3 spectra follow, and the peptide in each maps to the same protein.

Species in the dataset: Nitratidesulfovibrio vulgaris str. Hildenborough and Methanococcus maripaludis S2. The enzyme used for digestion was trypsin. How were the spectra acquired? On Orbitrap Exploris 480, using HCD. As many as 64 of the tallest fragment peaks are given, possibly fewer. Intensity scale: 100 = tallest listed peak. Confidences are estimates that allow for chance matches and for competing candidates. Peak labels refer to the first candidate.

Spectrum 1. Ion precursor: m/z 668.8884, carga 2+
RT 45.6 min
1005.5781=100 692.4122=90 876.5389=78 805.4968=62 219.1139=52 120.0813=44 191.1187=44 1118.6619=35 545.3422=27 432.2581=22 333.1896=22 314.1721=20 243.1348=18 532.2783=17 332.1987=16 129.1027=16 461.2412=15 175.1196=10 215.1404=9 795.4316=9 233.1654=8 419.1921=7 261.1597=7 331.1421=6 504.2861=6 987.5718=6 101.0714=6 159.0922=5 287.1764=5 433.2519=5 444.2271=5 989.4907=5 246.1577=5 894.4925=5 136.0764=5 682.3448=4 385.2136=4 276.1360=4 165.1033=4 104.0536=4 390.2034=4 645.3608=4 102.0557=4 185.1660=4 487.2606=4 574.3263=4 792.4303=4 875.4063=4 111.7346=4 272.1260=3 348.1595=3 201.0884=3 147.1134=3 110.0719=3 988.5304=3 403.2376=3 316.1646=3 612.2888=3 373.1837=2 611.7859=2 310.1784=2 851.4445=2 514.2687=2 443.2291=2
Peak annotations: 102.0557 = Imm-E, 120.0813 = Imm-F, 175.1196 = y1, 191.1187 = a2, 201.0884 = int EA, 215.1404 = int IE-CO, 219.1139 = b2, 233.1654 = int FI-CO, 243.1348 = int IE, 246.1577 = y2, 261.1597 = int FI, 314.1721 = int IEA, 316.1646 = y3-NH3, 332.1987 = b3, 333.1896 = y3, 390.2034 = int FIE, 432.2581 = y4, 443.2291 = b4-H2O, 461.2412 = b4, 504.2861 = a5, 514.2687 = b5-H2O, 532.2783 = b5, 545.3422 = y5, 645.3608 = b6, 692.4122 = y6, 792.4303 = b7, 805.4968 = y7, 876.5389 = y8, 987.5718 = y9-H2O, 1005.5781 = y9, 1118.6619 = y10
Match: AFIEAIFLVSAR
Probability: 99%

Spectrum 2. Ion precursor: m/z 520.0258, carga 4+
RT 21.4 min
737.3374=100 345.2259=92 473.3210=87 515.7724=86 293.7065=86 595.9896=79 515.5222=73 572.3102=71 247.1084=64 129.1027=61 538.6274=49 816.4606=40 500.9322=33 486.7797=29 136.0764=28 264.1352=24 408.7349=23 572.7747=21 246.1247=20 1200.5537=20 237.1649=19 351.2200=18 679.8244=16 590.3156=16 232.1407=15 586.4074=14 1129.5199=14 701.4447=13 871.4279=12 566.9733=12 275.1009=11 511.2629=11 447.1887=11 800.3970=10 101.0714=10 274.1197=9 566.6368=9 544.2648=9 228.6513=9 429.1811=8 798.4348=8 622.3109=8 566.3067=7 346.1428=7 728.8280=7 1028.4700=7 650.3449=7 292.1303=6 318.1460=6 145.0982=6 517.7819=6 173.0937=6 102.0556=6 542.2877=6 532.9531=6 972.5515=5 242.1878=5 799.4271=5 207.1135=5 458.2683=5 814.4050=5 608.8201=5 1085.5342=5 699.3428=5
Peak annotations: 101.0714 = a1, 102.0556 = Imm-E, 136.0764 = Imm-Y, 145.0982 = int AT-CO, 173.0937 = int AT, 228.6513 = y4-NH3++, 232.1407 = y2, 237.1649 = y4++, 242.1878 = int IK, 264.1352 = a2, 274.1197 = b2-H2O, 275.1009 = b2-NH3, 292.1303 = b2, 293.7065 = y5++, 345.2259 = y3, 346.1428 = b3-NH3, 351.2200 = y6++, 408.7349 = y7++, 447.1887 = b4-NH3, 458.2683 = y8++, 473.3210 = y4, 486.7797 = y9++, 500.9322 = y13+++, 515.5222 = parent-H2O++++, 515.7724 = parent-NH3++++, 538.6274 = y14+++, 544.2648 = b9-H2O++, 572.3102 = y15+++, 572.7747 = b10-H2O++, 586.4074 = y5, 595.9896 = y16+++, 622.3109 = b11-H2O++, 650.3449 = y17+++, 679.8244 = b12-H2O++, 737.3374 = b13-H2O++, 799.4271 = y7-NH3, 816.4606 = y7, 972.5515 = y9
Match: QYATIRENEGVDDIKLGR
Probability: 99%

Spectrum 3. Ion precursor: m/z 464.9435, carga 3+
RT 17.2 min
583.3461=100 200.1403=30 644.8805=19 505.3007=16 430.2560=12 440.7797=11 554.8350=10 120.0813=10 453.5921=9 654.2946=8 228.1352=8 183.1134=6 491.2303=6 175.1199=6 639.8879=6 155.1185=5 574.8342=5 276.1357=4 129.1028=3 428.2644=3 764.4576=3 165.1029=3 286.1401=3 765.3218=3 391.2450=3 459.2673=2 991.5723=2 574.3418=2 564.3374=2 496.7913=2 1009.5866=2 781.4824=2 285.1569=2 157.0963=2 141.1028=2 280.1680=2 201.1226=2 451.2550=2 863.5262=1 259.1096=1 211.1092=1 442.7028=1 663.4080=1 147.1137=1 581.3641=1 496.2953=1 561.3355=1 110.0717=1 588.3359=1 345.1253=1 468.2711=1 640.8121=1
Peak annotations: 110.0717 = Imm-H, 129.1028 = int GV-CO, 157.0963 = int GV, 175.1199 = y1, 183.1134 = int VT-H2O, 200.1403 = a2, 201.1226 = int VT, 211.1092 = b2-NH3, 228.1352 = b2, 285.1569 = b3, 286.1401 = int GVE, 391.2450 = y6++, 440.7797 = y7++, 451.2550 = y3-NH3, 459.2673 = parent-NH3+++, 496.2953 = y8-H2O++, 496.7913 = y8-NH3++, 505.3007 = y8++, 554.8350 = y9++, 564.3374 = y4-NH3, 574.3418 = y10-H2O++, 574.8342 = y10-NH3++, 581.3641 = y4, 583.3461 = y10++, 639.8879 = y11++, 663.4080 = y5-NH3, 764.4576 = y6-NH3, 781.4824 = y6, 863.5262 = y7-NH3, 1009.5866 = y8
Match: NLGVEVTVIHRR
Probability: 99%

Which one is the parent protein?
AhpF family protein/thioredoxin reductase (DVU_0283, Q72FD1, Nitratidesulfovibrio vulgaris).

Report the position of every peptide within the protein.
AFIEAIFLVSAR (209-220), QYATIRENEGVDDIKLGR (422-439), NLGVEVTVIHRR (513-524).

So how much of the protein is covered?
Together they cover 42 out of 661 residues (6%).